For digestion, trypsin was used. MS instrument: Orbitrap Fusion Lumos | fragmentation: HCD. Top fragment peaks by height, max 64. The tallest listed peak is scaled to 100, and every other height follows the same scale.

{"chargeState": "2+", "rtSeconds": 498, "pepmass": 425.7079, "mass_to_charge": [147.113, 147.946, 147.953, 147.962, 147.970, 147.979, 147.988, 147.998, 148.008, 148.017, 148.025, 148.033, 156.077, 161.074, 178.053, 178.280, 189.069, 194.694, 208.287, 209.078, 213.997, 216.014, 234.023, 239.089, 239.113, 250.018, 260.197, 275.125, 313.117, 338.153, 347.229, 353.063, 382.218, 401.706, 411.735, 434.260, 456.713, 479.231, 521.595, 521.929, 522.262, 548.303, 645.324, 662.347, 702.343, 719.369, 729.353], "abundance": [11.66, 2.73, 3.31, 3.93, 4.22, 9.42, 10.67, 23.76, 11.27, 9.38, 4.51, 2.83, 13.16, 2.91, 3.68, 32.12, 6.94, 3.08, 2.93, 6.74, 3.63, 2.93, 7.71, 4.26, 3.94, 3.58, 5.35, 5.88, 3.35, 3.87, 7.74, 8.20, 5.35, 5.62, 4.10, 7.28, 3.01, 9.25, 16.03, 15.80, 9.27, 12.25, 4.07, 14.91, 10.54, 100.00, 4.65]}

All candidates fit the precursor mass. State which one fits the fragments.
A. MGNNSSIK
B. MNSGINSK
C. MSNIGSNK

A, that is, MGNNSSIK. Matched fragment ions of the b and y series: 8 for A, 2 for B and 2 for C.

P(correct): 0.99
Fragment ions: {"y1": 147.113, "a2": 161.074, "b2": 189.069, "y2": 260.197, "y3": 347.229, "y4": 434.260, "y5": 548.303, "y6-NH3": 645.324, "y6": 662.347, "y7-NH3": 702.343, "y7": 719.369}